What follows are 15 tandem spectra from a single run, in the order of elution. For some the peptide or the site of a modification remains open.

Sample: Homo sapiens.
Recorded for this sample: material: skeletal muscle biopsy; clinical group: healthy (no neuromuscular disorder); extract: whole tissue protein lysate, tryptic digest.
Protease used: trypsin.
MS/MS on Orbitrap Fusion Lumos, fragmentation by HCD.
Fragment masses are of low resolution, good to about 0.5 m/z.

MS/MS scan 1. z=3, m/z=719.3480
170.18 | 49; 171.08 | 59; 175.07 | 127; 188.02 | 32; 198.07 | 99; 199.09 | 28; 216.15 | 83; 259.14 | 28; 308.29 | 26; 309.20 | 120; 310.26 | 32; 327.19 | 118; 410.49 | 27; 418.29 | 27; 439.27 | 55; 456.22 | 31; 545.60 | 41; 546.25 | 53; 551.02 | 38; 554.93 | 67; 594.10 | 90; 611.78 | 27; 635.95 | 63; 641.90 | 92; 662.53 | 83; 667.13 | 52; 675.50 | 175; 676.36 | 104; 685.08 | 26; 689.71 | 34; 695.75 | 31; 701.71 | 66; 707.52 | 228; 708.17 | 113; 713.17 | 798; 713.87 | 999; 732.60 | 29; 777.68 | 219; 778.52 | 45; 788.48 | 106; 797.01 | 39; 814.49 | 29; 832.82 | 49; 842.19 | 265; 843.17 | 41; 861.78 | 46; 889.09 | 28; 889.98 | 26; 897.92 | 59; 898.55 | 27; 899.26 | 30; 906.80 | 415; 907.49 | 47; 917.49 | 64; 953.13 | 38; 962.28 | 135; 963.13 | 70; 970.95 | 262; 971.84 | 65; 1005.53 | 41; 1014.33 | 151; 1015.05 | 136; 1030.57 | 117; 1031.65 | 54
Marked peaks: 175.07 = y1, 546.25 = y4, 788.48 = y6, 917.49 = y7, 1030.57 = y8, 594.10 = y9²⁺, 662.53 = y10²⁺, 777.68 = y12²⁺, 842.19 = y13²⁺, 906.80 = y14²⁺, 970.95 = y15²⁺, 1014.33 = y16²⁺, 216.15 = b2, 198.07 = b2-H2O, 327.19 = b3-NH3, 456.22 = b4-NH3, 675.50 = y5 or b11-H2O²⁺, 1031.65 = y8+i
Call: QSQEEETHRLEIEEIER with an M+1 precursor
Probability correct: 80%
Not ruled out: QSQ[Deamidated]EEETHRLEIEEIER (5%)
The extra dalton could be deamidation or an isotope peak.

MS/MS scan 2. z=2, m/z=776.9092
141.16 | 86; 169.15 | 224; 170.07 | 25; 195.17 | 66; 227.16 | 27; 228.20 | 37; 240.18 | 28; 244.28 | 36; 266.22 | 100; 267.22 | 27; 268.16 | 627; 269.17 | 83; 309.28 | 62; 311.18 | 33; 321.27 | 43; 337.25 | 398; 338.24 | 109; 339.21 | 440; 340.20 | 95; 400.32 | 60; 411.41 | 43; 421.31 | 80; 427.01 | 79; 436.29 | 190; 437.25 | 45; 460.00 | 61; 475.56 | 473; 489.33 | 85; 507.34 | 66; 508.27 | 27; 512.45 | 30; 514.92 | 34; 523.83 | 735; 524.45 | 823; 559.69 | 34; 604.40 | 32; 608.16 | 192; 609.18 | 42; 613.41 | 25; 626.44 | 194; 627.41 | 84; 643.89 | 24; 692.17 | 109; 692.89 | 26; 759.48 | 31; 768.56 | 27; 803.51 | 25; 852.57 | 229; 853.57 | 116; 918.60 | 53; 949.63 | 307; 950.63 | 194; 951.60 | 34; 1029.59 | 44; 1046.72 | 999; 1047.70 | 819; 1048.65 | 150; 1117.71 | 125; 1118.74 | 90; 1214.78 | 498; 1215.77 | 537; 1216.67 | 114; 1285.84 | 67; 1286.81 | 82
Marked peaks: 244.28 = y2, 400.32 = y3, 626.44 = y5, 852.57 = y7, 427.01 = y7²⁺, 949.63 = y8, 475.56 = y8²⁺, 1046.72 = y9, 523.83 = y9²⁺, 1117.71 = y10, 1214.78 = y11, 608.16 = y11²⁺, 1285.84 = y12, 692.17 = y13²⁺, 268.16 = b3, 339.21 = b4, 436.29 = b5, 507.34 = b6, 604.40 = b7, 227.16 = y2-NH3, 512.45 = y4-NH3, 1029.59 = y9-NH3, 514.92 = y9-H2O²⁺, 321.27 = b4-H2O, 489.33 = b6-H2O, 240.18 = a3, 311.18 = a4, 437.25 = b5+i, 508.27 = b6+i, 627.41 = y5+i, 853.57 = y7+i, 950.63 = y8+i, 1047.70 = y9+i, 1118.74 = y10+i
Call: [Formyl]-AAPAPAPPPEPERPK
Probability correct: 80%
Not ruled out: none found

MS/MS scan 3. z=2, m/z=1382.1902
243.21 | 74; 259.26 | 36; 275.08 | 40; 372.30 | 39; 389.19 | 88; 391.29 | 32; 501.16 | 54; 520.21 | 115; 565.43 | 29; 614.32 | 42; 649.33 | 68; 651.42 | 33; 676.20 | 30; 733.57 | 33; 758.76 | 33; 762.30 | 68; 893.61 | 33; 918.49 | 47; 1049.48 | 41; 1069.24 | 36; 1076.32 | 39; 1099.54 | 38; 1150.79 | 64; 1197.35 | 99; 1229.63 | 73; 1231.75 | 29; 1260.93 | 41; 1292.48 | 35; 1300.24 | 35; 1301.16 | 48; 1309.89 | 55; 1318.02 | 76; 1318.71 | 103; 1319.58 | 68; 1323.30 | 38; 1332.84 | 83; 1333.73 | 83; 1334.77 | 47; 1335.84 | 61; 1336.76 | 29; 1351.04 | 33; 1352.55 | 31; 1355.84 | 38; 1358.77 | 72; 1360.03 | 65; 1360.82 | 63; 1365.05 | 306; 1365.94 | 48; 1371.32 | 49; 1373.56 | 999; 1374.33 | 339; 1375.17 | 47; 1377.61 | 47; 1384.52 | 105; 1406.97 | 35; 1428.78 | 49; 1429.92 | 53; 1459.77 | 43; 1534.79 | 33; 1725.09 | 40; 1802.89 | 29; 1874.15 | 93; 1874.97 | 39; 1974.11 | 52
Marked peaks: 275.08 = y2, 389.19 = y3, 520.21 = y4, 649.33 = y5, 762.30 = y6, 1534.79 = y15, 243.21 = b2, 501.16 = b4, 614.32 = b5, 1099.54 = b9, 1428.78 = b12, 1373.56 = precursor-NH3²⁺, 1429.92 = b12+i
Call: ELEEISERLEEAGGATSAQIEMNKK with an M+1 precursor
Probability correct: 80%
Not ruled out: ELEEISERLEEAGGATSAQ[Deamidated]IEMNKK (20%)
The extra dalton could be deamidation or an isotope peak.

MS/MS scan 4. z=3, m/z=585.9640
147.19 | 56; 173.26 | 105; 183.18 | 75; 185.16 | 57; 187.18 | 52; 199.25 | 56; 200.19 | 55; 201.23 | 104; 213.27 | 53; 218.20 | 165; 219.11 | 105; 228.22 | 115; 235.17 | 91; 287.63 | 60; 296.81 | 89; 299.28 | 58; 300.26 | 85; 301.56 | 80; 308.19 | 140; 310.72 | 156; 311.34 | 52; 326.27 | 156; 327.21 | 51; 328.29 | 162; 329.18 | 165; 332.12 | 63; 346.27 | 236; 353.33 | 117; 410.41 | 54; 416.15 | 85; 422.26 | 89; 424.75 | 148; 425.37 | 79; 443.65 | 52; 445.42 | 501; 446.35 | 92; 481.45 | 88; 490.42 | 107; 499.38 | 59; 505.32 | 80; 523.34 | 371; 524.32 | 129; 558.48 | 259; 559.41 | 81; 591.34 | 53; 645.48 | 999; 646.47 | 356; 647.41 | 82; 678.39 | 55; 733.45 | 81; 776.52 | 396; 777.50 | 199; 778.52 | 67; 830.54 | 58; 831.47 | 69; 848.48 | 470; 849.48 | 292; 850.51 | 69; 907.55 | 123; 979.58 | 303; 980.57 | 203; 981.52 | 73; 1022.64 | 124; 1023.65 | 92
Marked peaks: 147.19 = y1, 218.20 = y2, 346.27 = y3, 445.42 = y4, 558.48 = y5, 645.48 = y6, 776.52 = y7, 907.55 = y8, 1022.64 = y9, 308.19 = b3, 422.26 = b4, 523.34 = b5, 310.72 = b6²⁺, 733.45 = b7, 848.48 = b8, 424.75 = b8²⁺, 979.58 = b9, 490.42 = b9²⁺, 201.23 = y2-NH3, 328.29 = y3-H2O, 505.32 = b5-H2O, 830.54 = b8-H2O, 831.47 = b8-NH3, 481.45 = b9-H2O²⁺, 446.35 = y4+i, 524.32 = b5+i, 559.41 = y5+i, 646.47 = y6+i, 777.50 = y7+i, 980.57 = b9+i, 1023.65 = y9+i
Call: GIHNTPLDMMSIVQAK with an M+1 precursor
Probability correct: 80%
Not ruled out: none found

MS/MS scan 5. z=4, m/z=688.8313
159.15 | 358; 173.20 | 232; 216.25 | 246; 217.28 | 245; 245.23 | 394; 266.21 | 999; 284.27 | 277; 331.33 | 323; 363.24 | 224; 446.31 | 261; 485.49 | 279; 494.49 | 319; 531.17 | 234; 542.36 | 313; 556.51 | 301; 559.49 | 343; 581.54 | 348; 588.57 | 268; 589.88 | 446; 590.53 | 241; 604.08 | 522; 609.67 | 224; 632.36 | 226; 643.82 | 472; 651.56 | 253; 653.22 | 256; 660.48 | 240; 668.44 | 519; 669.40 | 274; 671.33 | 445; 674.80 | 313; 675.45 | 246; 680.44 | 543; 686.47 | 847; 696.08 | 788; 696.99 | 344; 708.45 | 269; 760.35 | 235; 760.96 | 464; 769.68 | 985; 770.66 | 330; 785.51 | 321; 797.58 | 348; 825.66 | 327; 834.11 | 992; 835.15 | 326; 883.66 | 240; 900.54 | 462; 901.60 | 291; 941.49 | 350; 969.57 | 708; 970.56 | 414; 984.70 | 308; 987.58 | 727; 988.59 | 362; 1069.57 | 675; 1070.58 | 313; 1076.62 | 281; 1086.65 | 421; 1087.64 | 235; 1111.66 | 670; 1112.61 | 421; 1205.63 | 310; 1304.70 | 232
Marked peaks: 331.33 = y3, 446.31 = y4, 559.49 = y5, 797.58 = y7, 1205.63 = y8, 1304.70 = y9, 653.22 = y9²⁺, 760.35 = y11²⁺, 834.11 = y12²⁺, 556.51 = y12³⁺, 883.66 = y13²⁺, 984.70 = y15²⁺, 542.36 = b5, 686.47 = b7, 785.51 = b8, 900.54 = b9, 987.58 = b10, 494.49 = b10²⁺, 1086.65 = b11, 668.44 = b7-H2O, 485.49 = b10-H2O²⁺, 969.57 = b10-H2O or b16-H2O²⁺, 901.60 = b9+i, 988.59 = b10+i, 1087.64 = b11+i
Call: KVNAEGSVDSVFSQVC[Glutathione]THLDALK
Probability correct: 90%
Not ruled out: none found

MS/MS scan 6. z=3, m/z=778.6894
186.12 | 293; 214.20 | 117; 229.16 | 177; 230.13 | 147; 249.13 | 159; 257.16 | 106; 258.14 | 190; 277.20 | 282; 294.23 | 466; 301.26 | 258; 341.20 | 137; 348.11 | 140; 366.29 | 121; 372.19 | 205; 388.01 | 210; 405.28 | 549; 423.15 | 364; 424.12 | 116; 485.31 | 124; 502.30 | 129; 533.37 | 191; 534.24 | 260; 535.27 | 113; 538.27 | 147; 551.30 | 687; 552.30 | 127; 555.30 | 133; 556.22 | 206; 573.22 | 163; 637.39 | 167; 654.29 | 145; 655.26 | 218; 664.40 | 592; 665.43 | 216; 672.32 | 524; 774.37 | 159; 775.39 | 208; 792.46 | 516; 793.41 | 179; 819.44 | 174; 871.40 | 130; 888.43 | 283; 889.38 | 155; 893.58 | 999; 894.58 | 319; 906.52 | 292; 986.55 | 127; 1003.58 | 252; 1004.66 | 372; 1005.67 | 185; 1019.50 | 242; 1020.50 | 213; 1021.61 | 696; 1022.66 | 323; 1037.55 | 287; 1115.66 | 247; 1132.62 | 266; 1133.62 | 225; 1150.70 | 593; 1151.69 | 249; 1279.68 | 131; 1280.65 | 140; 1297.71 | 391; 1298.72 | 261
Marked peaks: 294.23 = y2, 423.15 = y3, 551.30 = y4, 664.40 = y5, 792.46 = y6, 893.58 = y7, 1021.61 = y8, 1150.70 = y9, 1297.71 = y10, 186.12 = b3, 257.16 = b4, 372.19 = b5, 573.22 = b7, 672.32 = b8, 819.44 = b9, 906.52 = b10, 1037.55 = b11, 277.20 = y2-NH3, 405.28 = y3-H2O, 1003.58 = y8-H2O, 1279.68 = y10-H2O, 1280.65 = y10-NH3, 555.30 = b7-H2O, 556.22 = b7-NH3, 654.29 = b8-H2O, 655.26 = b8-NH3, 888.43 = b10-H2O, 1019.50 = b11-H2O, 229.16 = a4, 424.12 = y3+i, 552.30 = y4+i, 665.43 = y5+i, 793.41 = y6+i, 889.38 = b10-H2O+i, 894.58 = y7+i, 1022.66 = y8+i, 1151.69 = y9+i, 1298.72 = y10+i
Call: AGGAN[Deamidated]SNVFSMFEQTQIQEFK
Probability correct: 85%
Not ruled out: AGGANSN[Deamidated]VFSMFEQTQIQEFK (10%)
The fragments leave the site open.

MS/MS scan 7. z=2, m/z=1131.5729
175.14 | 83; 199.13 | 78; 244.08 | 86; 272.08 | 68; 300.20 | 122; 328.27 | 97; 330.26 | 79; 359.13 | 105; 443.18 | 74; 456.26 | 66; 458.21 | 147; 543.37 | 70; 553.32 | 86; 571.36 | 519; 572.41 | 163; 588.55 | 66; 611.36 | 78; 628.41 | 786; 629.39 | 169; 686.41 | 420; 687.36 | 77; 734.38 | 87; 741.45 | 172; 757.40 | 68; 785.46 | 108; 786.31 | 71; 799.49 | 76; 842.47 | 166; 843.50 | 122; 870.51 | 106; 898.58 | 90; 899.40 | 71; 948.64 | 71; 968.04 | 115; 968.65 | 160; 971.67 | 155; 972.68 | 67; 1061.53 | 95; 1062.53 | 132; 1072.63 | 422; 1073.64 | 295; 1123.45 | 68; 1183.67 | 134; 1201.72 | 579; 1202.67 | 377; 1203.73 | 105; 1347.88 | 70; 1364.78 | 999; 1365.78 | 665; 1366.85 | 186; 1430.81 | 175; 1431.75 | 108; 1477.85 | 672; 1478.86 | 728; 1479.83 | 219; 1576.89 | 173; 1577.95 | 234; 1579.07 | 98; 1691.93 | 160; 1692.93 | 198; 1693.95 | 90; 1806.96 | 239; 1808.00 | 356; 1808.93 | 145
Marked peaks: 175.14 = y1, 628.41 = y5, 741.45 = y6, 842.47 = y7, 971.67 = y8, 1072.63 = y9, 1201.72 = y10, 1364.78 = y11, 1477.85 = y12, 1576.89 = y13, 1691.93 = y14, 1806.96 = y15, 968.04 = y16²⁺, 328.27 = b2, 456.26 = b3, 571.36 = b4, 686.41 = b5, 785.46 = b6, 898.58 = b7, 1061.53 = b8, 611.36 = y5-NH3, 1183.67 = y10-H2O, 553.32 = b4-H2O, 300.20 = a2, 543.37 = a4, 757.40 = a6, 870.51 = a7, 572.41 = b4+i, 629.39 = y5+i, 687.36 = b5+i, 786.31 = b6+i, 972.68 = y8+i, 1073.64 = y9+i, 1202.67 = y10+i, 1365.78 = y11+i, 1478.86 = y12+i, 1692.93 = y14+i
Call: [Formyl]-WLKDDVLYETETLPNLER
Probability correct: 85%
Not ruled out: none found

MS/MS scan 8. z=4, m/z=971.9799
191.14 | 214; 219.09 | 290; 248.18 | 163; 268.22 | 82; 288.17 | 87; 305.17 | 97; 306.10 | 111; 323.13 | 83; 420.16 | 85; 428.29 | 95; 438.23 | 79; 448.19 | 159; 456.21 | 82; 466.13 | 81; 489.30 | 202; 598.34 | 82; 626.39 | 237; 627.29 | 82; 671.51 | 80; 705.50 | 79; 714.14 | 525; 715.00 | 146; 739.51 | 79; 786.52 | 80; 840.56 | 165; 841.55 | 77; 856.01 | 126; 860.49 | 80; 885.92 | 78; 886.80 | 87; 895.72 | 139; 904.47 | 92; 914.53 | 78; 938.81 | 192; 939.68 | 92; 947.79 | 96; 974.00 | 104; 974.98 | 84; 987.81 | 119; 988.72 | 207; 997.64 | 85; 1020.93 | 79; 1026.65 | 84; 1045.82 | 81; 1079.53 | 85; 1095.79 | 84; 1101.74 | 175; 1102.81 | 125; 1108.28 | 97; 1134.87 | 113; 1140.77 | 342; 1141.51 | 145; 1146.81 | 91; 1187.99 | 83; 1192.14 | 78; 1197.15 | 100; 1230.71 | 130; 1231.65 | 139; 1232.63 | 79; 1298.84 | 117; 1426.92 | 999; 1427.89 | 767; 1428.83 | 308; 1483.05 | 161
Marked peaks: 489.30 = y5, 626.39 = y6, 739.51 = y7, 840.56 = y8, 987.81 = y9, 1101.74 = y10, 1230.71 = y11, 1426.92 = y13, 714.14 = y13²⁺, 885.92 = y17²⁺, 988.72 = y28³⁺, 1026.65 = y29³⁺, 1108.28 = y32³⁺, 219.09 = b2, 306.10 = b3, 466.13 = b4, 288.17 = b3-H2O, 448.19 = b4-H2O, 191.14 = a2, 438.23 = a4, 627.29 = y6+i, 841.55 = y8+i, 1102.81 = y10+i, 1427.89 = y13+i
Call: SMSC[Carbamidomethyl]PSTGLTEDILTHIGNVASSVPVENFTIHGGLSR with an M+1 precursor
Probability correct: 55%
Not ruled out: SMSC[Carbamidomethyl]PSTGLTEDILTHIGN[Deamidated]VASSVPVENFTIHGGLSR (15%); SMSC[Carbamidomethyl]PSTGLTEDILTHIGNVASSVPVEN[Deamidated]FTIHGGLSR (5%)

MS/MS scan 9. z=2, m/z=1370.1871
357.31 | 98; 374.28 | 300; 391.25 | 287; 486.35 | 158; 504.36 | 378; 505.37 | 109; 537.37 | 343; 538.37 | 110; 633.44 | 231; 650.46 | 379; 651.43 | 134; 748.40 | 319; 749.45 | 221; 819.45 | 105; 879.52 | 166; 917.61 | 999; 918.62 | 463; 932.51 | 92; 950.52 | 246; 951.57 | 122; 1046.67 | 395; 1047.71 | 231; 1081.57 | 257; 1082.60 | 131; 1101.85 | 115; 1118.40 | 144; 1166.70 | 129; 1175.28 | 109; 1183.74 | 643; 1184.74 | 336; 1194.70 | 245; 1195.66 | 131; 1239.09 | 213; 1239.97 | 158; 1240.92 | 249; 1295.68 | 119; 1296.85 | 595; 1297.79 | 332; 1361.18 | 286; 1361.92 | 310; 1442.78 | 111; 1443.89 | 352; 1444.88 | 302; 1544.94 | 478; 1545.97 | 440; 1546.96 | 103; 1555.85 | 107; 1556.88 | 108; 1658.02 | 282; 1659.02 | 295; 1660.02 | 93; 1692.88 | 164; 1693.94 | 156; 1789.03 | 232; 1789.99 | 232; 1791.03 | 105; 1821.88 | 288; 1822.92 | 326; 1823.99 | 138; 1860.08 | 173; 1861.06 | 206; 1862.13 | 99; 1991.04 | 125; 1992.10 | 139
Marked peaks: no assignments
Call: not identified

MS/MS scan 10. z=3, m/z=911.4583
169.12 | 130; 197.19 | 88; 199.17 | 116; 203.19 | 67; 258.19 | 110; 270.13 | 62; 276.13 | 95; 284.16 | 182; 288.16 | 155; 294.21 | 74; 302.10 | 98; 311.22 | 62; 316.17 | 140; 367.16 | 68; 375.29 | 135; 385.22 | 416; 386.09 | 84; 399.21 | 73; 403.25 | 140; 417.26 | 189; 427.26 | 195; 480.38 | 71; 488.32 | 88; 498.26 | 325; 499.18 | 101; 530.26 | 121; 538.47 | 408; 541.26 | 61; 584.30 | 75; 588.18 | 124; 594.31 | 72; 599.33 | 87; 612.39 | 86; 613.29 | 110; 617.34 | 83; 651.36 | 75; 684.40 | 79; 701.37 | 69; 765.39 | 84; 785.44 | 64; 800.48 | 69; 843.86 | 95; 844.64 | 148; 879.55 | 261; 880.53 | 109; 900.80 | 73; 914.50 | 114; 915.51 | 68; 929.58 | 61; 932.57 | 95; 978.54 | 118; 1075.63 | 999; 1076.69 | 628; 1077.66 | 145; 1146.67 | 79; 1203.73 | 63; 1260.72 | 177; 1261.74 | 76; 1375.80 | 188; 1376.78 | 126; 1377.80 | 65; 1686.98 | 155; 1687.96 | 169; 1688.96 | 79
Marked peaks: 276.13 = y2, 375.29 = y3, 488.32 = y4, 651.36 = y5, 765.39 = y6, 879.55 = y7, 978.54 = y8, 1075.63 = y9, 538.47 = y9²⁺, 1146.67 = y10, 1203.73 = y11, 1260.72 = y12, 1375.80 = y13, 1686.98 = y16, 843.86 = y16²⁺, 900.80 = y17²⁺, 203.19 = b2, 302.10 = b3, 403.25 = b4, 617.34 = b6, 932.57 = b8, 258.19 = y2-H2O, 284.16 = b3-H2O, 385.22 = b4-H2O, 498.26 = b5-H2O, 599.33 = b6-H2O, 785.44 = b7-H2O, 914.50 = b8-H2O, 386.09 = b4-H2O+i, 499.18 = b5-H2O+i, 880.53 = y7+i, 915.51 = b8-H2O+i, 1076.69 = y9+i, 1261.74 = y12+i, 1376.78 = y13+i, 1687.96 = y16+i
Call: DSVTITWEIPTIDGGAPVNNYIVEK with an M+1 precursor
Probability correct: 40%
Not ruled out: none found

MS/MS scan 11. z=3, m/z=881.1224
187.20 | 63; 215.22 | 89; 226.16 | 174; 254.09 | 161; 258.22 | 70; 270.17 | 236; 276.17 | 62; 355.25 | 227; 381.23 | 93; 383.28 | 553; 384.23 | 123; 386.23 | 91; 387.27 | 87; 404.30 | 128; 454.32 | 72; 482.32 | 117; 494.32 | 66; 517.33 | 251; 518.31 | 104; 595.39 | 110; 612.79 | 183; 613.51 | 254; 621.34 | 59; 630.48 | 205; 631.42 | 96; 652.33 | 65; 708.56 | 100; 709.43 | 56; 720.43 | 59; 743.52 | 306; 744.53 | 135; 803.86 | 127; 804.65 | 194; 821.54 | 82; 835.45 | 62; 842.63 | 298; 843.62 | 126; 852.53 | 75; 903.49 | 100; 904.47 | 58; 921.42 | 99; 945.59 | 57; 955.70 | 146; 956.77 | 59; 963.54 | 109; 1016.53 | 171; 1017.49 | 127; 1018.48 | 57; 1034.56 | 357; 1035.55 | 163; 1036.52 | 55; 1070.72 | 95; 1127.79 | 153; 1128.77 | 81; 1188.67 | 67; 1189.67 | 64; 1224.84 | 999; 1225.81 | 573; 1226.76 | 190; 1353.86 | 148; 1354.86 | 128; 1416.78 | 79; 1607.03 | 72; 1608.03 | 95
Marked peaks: 276.17 = y2, 404.30 = y3, 517.33 = y4, 630.48 = y5, 743.52 = y6, 842.63 = y7, 955.70 = y8, 1070.72 = y9, 1127.79 = y10, 1224.84 = y11, 1353.86 = y12, 1607.03 = y15, 803.86 = y15²⁺, 903.49 = y17²⁺, 215.22 = b2, 720.43 = b7, 835.45 = b8, 963.54 = b9, 482.32 = b9²⁺, 1034.56 = b10, 1188.67 = b12, 1416.78 = b14, 258.22 = y2-H2O, 386.23 = y3-H2O, 945.59 = b9-H2O, 1016.53 = b10-H2O, 187.20 = a2, 621.34 = a6, 518.31 = y4+i, 744.53 = y6+i, 956.77 = y8+i, 1035.55 = b10+i, 1128.77 = y10+i, 1225.81 = y11+i, 1354.86 = y12+i
Call: ITFTGEADQAPGVEPGDIVLLLQEK with an M+1 precursor
Probability correct: 75%
Not ruled out: ITFTGEADQ[Deamidated]APGVEPGDIVLLLQEK (10%)
The extra dalton could be deamidation or an isotope peak.

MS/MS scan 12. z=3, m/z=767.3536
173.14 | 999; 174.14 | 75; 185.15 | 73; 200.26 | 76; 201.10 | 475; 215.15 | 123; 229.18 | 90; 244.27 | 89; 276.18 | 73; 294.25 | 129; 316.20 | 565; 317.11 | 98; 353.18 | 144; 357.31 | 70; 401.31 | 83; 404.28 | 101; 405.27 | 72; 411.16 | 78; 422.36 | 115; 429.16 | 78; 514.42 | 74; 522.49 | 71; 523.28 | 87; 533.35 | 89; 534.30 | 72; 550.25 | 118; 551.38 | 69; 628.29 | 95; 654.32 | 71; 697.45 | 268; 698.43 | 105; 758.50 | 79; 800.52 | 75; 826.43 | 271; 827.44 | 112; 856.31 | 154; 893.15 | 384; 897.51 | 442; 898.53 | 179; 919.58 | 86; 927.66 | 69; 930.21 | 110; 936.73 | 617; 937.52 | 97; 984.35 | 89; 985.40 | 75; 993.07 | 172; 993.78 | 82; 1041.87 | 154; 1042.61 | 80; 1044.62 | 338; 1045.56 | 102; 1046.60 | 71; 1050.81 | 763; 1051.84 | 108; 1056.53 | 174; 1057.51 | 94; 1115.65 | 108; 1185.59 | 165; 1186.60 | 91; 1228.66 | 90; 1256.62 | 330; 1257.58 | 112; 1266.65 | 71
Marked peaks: 294.25 = y2, 422.36 = y3, 550.25 = y4, 697.45 = y5, 826.43 = y6, 897.51 = y7, 1044.62 = y8, 1115.65 = y9, 1266.65 = y10, 800.52 = y13²⁺, 893.15 = y15²⁺, 936.73 = y16²⁺, 993.07 = y17²⁺, 1050.81 = y18²⁺, 201.10 = b2, 316.20 = b3, 429.16 = b4, 215.15 = b4²⁺, 919.58 = b9, 1185.59 = b11, 1256.62 = b12, 404.28 = y3-H2O, 533.35 = y4-NH3, 927.66 = y16-H2O²⁺, 173.14 = a2, 401.31 = a4, 698.43 = y5+i, 827.44 = y6+i, 898.53 = y7+i, 1045.56 = y8+i, 1186.60 = b11+i, 1257.58 = b12+i
Call: SLDLSGQAFDEAFAEFQQFK plus a sodium ion in place of a proton (+21.982 Da), site not determined
Probability correct: 90%
Not ruled out: none found

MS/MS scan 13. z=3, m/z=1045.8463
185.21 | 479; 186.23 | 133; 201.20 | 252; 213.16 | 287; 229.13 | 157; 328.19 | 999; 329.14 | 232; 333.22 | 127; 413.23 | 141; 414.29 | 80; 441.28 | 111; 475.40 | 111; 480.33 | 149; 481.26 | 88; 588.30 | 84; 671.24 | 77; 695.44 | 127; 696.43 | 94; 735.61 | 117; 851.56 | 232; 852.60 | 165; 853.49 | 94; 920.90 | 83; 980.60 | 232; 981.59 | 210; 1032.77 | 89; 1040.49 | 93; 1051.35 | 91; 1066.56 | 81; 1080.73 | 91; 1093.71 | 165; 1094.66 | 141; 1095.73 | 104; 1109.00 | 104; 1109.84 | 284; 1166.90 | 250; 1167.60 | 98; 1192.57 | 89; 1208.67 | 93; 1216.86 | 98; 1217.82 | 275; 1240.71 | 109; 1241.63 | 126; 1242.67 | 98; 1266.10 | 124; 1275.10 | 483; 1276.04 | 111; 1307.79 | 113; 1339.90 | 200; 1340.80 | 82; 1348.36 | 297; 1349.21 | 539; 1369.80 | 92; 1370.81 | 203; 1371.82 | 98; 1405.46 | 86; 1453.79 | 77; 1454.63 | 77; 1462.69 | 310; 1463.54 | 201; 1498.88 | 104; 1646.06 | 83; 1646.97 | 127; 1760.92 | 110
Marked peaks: 333.22 = y3, 480.33 = y4, 696.43 = y6, 981.59 = y9, 1094.66 = y10, 1241.63 = y11, 1370.81 = y12, 1498.88 = y13, 1646.06 = y14, 1760.92 = y15, 1080.73 = y19²⁺, 1109.00 = y20²⁺, 1166.90 = y21²⁺, 1348.36 = y24²⁺, 213.16 = b2, 328.19 = b3, 441.28 = b4, 185.21 = a2, 1095.73 = y10+i, 1242.67 = y11+i, 1371.82 = y12+i
Call: VIDIFDTDGNGEVDFKEFIEGVSQ[Deamidated]FSVK
Probability correct: 65%
Not ruled out: VIDIFDTDGN[Deamidated]GEVDFKEFIEGVSQFSVK (10%)
The fragments leave the site open.

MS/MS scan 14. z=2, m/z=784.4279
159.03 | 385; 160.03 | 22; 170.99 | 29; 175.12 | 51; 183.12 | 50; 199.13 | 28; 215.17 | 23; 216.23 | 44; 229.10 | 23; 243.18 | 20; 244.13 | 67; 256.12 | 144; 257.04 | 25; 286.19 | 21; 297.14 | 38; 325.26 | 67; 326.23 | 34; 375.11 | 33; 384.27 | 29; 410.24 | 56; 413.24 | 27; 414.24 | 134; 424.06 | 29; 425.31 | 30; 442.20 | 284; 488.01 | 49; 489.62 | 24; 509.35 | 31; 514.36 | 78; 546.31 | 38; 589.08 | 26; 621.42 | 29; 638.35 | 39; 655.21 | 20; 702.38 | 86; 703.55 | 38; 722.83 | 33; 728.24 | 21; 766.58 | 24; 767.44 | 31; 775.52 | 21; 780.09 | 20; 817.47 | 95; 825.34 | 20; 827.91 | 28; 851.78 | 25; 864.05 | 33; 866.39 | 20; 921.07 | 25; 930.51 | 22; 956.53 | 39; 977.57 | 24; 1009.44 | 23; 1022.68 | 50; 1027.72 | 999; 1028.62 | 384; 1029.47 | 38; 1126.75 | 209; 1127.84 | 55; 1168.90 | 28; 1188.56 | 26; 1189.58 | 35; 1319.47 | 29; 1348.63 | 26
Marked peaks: 175.12 = y1, 702.38 = y6, 817.47 = y7, 930.51 = y8, 1027.72 = y9, 514.36 = y9²⁺, 1126.75 = y10, 199.13 = b2, 256.12 = b3, 442.20 = b4, 638.35 = b6, 866.39 = b8, 414.24 = a4, 775.52 = precursor-H2O²⁺, 159.03 = Imm-W, 703.55 = y6+i, 1028.62 = y9+i, 1127.84 = y10+i
Call: [Formyl]-GIGWVPIDSLEVVR
Probability correct: 80%
Not ruled out: none found

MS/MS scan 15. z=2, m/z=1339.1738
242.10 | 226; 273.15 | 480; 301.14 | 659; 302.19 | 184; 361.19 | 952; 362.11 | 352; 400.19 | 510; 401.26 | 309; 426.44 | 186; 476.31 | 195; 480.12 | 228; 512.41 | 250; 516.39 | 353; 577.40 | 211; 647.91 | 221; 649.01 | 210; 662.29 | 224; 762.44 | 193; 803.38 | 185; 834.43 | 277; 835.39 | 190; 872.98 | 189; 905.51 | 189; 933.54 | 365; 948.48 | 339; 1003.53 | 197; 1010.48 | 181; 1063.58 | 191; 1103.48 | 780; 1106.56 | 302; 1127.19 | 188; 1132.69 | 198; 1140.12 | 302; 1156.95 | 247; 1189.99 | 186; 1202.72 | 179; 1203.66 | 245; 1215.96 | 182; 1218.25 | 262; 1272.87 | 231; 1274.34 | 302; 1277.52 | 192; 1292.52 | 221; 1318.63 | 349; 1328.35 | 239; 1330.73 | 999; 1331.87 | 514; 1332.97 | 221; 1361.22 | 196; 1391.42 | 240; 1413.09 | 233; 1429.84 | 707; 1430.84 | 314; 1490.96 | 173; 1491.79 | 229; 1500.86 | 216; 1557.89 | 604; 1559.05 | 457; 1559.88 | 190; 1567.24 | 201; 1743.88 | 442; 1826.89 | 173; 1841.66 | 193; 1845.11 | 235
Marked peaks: 361.19 = y2, 476.31 = y3, 577.40 = y4, 834.43 = y6, 1103.48 = y9, 1202.72 = y10, 1330.73 = y12, 1429.84 = y13, 1500.86 = y14, 1557.89 = y15, 1743.88 = y16, 1845.11 = y17, 301.14 = b2, 400.19 = b3, 1826.89 = y17-H2O, 1272.87 = y23-H2O²⁺, 480.12 = b4-NH3, 273.15 = a2, 905.51 = a8, 933.54 = y7 or b8, 835.39 = y6+i, 1331.87 = y12+i, 1430.84 = y13+i, 1559.05 = y15+i
Call: NWVPTAYTWGAVGAVGLVWATDWR with an M+1 precursor
Probability correct: 99%
Not ruled out: none found